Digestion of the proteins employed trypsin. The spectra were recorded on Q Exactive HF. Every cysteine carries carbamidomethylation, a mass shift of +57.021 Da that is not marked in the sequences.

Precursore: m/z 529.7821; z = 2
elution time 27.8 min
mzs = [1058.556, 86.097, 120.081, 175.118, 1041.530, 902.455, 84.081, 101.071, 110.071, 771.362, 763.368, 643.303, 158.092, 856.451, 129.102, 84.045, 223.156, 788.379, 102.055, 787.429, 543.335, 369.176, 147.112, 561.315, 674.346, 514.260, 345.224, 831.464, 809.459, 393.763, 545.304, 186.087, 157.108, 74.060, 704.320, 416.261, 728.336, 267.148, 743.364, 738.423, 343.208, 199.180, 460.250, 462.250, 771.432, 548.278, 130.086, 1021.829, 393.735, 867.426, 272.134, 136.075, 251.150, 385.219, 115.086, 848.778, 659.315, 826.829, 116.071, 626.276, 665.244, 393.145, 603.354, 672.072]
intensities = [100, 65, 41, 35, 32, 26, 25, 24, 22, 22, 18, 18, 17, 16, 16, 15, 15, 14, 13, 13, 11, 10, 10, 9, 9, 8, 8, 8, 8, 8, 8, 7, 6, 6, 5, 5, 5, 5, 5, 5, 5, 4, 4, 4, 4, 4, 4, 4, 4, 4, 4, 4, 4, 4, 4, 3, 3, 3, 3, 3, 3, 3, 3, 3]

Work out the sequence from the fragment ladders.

Converting the precursor at m/z 529.7821 (2+) to neutral mass gives 1057.550 Da.

From a start of water plus a proton (19.018), the y ions read from the C-terminal end:
y1 175.118: +156.100 = R
y3 416.261: +241.143 = a gap that may be L/I + Q (this step gives no order)
y4 545.304: +129.043 = E
y5 674.346: +129.042 = E
y6 787.429: +113.083 = L/I
y7 902.455: +115.026 = D
What remains between the final y ion and the whole peptide (MH+)? 156.10 = R

Beginning at a proton (1.007), read the b ions from the N-terminus:
b2 272.134: +271.127 = a gap that may be D + R (this step gives no order)
b3 385.219: +113.085 = L/I
b4 514.260: +129.041 = E
b5 643.303: +129.043 = E
b6 771.362: +128.059 = Q
(MH+ - H2O) less the final b ion: 269.18 = a gap that may be L/I + R (this step gives no order)

The complement of y 175.118 lies 113.08 from b 771.362: L/I

Matched to RDLEEQLR, 1057.552 Da calc. The mass differences alone cannot distinguish L from I.

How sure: 0.99
Ions assigned: 84.045: imm(E-H2O), 86.097: imm(L/I), 101.071: imm(Q), 102.055: imm(E), 157.108: y_1-H2O, 158.092: y_1-NH3, 175.118: y_1, 272.134: b_2, 385.219: b_3, 416.261: y_3, 514.260: b_4, 545.304: y_4, 626.276: b_5-NH3, 643.303: b_5, 674.346: y_5, 743.364: a_6, 771.362: b_6, 787.429: y_6, 867.426: b_7-NH3, 902.455: y_7, 1058.556: precursor